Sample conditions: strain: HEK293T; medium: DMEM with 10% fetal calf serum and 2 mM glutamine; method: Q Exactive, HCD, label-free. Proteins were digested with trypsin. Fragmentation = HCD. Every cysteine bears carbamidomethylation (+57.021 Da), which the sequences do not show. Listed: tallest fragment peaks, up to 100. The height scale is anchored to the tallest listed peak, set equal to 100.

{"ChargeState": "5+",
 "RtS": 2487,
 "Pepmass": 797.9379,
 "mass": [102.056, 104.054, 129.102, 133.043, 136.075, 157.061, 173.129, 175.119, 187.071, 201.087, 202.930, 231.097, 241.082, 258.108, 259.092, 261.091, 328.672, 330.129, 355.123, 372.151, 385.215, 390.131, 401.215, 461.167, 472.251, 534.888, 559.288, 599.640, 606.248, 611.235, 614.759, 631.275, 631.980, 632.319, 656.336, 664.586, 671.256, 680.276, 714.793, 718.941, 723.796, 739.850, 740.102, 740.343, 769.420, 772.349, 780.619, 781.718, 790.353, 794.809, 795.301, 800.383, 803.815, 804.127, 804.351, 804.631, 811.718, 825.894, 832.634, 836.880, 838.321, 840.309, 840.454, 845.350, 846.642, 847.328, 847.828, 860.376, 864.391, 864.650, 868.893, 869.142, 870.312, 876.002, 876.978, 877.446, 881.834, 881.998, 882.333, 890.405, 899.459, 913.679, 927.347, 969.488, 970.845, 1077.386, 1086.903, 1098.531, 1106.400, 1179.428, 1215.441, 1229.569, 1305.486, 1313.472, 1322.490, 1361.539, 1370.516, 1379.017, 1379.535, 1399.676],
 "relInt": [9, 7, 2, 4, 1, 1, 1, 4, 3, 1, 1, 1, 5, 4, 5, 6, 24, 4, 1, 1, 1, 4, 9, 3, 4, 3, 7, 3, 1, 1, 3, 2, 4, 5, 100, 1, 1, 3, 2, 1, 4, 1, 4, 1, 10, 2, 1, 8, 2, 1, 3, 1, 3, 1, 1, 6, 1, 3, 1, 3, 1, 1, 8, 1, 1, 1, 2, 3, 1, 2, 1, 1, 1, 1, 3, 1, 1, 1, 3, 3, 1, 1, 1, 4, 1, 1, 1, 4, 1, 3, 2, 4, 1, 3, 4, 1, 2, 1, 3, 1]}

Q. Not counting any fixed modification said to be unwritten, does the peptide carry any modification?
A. No, nothing to report.

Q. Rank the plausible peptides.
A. QENQEAEREGGMSCSCSSGSGEASAGLMEEALPSAPER (confident)

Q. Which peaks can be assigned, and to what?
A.
102.06,imm E
104.05,imm M
133.04,imm C(cam)
175.12,y1
187.07,internal-EG
201.09,internal-EA
231.10,internal-EE-CO
241.08,b2-NH3
258.11,b2
259.09,internal-EE
261.09,internal-ME
328.67,y6(2+)
330.13,internal-EAE
355.12,b3-NH3
372.15,b3
385.22,y7(2+)
390.13,internal-MEE
401.22,y3
461.17,internal-MEEA
472.25,y4
559.29,y5
606.25,b11-NH3(2+)
611.24,b5-H2O
614.76,b11(2+)
656.34,y6
680.28,b12(2+)
714.79,b13-H2O(2+)
723.80,b13(2+)
769.42,y7
794.81,b14-H2O(2+)
795.30,b14-NH3(2+)
803.82,b14(2+)
838.32,b15-H2O(2+)
840.45,y8
847.33,b15(2+)
847.83,b15(2+) M+1
927.35,b16(2+)
969.49,y9
970.85,b17(2+)
1077.39,b20-H2O(2+)
1098.53,y10
1106.40,b21-NH3(2+)
1179.43,b22(2+)
1229.57,y11
1313.47,b26-H2O(2+)
1322.49,b26(2+)
1370.52,b27-NH3(2+)
1379.02,b27(2+)
1399.68,y13

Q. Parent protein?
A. Prolyl hydroxylase EGLN2 (EGLN2, Q96KS0), residues 139 to 176.